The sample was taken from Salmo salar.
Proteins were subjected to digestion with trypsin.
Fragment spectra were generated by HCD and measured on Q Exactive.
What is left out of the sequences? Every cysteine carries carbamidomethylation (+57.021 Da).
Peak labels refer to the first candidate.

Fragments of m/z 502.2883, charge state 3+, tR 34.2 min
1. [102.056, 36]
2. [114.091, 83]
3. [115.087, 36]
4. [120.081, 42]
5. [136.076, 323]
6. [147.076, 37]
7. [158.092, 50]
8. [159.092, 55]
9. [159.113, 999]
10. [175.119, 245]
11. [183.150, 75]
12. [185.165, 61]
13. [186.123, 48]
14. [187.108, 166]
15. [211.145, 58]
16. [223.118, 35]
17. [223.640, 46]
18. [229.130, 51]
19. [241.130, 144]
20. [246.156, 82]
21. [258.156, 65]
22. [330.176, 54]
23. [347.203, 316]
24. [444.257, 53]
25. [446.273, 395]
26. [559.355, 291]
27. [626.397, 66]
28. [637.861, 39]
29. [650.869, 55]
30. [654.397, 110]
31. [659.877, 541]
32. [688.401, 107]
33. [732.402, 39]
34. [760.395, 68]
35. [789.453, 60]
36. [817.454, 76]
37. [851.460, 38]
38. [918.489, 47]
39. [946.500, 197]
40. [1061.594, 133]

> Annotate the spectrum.
175.119 y1; 246.156 y2; 347.203 y3; 446.273 y4; 223.640 y4^2; 559.355 y5; 688.401 y6; 851.460 y7; 1061.594 y9; 659.877 y11^2; 187.108 b2; 444.257 b4; 654.397 b6; 817.454 b7; 946.500 b8; 158.092 y1-NH3; 229.130 y2-NH3; 330.176 y3-NH3; 650.869 y11-H2O^2; 159.113 a2; 626.397 a6; 183.150 PL-CO internal; 211.145 PL internal; 258.156 TR internal; 102.056 immonium E; 136.076 immonium Y

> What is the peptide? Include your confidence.
SVTRPLYELVTAR
P(correct): 99%

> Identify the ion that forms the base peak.
The ion a2 gives the peak at m/z 159.113; it corresponds to the first 2 residues (SV), charge 1+, minus CO.